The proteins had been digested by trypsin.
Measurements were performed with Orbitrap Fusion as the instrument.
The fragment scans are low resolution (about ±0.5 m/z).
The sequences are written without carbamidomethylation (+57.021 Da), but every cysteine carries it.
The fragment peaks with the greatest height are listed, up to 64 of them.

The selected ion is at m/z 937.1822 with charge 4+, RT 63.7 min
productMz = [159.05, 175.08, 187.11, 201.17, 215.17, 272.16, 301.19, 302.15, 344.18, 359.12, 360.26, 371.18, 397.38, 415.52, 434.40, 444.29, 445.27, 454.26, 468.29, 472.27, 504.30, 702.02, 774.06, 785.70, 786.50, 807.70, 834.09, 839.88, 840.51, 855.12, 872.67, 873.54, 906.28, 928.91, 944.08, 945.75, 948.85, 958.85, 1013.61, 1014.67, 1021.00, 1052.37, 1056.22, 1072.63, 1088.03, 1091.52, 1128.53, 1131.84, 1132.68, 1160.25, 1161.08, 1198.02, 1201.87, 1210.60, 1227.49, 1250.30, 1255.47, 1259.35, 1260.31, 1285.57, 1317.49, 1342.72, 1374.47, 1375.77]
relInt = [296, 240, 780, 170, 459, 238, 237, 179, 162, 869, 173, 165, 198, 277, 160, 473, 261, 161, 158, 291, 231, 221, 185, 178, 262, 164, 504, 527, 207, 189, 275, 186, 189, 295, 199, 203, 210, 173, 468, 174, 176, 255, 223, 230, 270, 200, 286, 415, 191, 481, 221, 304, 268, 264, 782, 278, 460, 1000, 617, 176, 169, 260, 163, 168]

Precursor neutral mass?
Multiplying (m/z − 1.00728) by 4 gives a neutral mass of 3744.700 Da.

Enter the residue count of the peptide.
Length: 34 residues.

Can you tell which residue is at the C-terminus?
Arginine, R.

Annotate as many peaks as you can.
175.08 = y1 +R | 1072.63 = y9 | 1052.37 = y17^2+ | 1088.03 = y18^2+ +A | 1131.84 = y19^2+ +S | 1160.25 = y20^2+ +G | 774.06 = y20^3+ | 1210.60 = y21^2+ +T | 807.70 = y21^3+ | 1259.35 = y22^2+ +P | 839.88 = y22^3+ | 1374.47 = y24^2+ +DD | 187.11 = b2 +DA | 359.12 = b4 +DG | 472.27 = b5 +I | 928.91 = b19^2+ | 1250.30 = y22-H2O^2+ | 454.26 = b5-H2O | 159.05 = a2 | 360.26 = b4 iso1

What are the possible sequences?
DADGIVTLTLDDPTGSANVM(ox)NEHYKESMHNAVER
Probability correct: 90%
Runners-up: DADGIVTLTLDDPTGSANVMNEHYKESM(ox)HNAVER (5%)

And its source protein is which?
3-hydroxyacyl-CoA dehydrogenase (MSMEG_5720, A0R465), residues 11 to 44.

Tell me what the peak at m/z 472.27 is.
m/z 472.27 is labelled b5, which refers to the first 5 residues (DADGI), charge 1+.

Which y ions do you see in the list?
y1, y9, y17, y18, y19, y20, y21, y22 and y24.